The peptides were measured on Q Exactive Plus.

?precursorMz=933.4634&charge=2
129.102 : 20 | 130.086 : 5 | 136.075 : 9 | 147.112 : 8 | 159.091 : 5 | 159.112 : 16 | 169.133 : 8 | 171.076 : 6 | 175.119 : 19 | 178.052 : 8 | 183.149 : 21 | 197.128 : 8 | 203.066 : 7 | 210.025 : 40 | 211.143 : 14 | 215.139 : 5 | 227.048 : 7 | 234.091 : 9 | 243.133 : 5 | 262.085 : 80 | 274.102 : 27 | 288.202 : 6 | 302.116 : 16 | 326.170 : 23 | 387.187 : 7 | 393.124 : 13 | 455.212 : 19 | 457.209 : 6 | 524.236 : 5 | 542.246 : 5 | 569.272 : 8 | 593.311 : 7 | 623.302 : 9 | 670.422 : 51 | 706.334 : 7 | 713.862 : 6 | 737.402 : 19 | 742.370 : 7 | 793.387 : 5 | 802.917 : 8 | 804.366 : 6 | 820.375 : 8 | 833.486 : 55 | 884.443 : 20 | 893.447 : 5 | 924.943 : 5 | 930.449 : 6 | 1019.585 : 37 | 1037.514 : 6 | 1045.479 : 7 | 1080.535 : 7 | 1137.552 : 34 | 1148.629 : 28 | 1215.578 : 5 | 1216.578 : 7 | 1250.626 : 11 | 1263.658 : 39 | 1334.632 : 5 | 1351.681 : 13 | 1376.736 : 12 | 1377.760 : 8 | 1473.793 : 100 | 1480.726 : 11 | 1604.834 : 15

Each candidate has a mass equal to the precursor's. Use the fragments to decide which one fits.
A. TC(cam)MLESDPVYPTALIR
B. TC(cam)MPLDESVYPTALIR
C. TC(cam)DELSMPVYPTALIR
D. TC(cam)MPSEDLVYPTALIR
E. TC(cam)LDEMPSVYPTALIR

Answer: B
The counts of b and y ions that match are 10 for A, 14 for B, 7 for C, 11 for D and 9 for E.

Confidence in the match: 99%
Annotated peaks: immonium Y = 136.08, y1 = 175.12, internal-PL-CO = 183.15, internal-PL = 211.14, a2 = 234.09, b2 = 262.09, y2 = 288.20, internal-PLD = 326.17, b3 = 393.12, internal-PLDE = 455.21, internal-MPLD = 457.21, internal-PLDES = 542.25, y6 = 670.42, y13 2+ = 737.40, y14 2+ = 802.92, y7 = 833.49, p-NH3 2+ = 924.94, y9 = 1019.59, y10 = 1148.63, y11 = 1263.66, y12 = 1376.74, y12 M+1 = 1377.76, y13 = 1473.79, y14 = 1604.83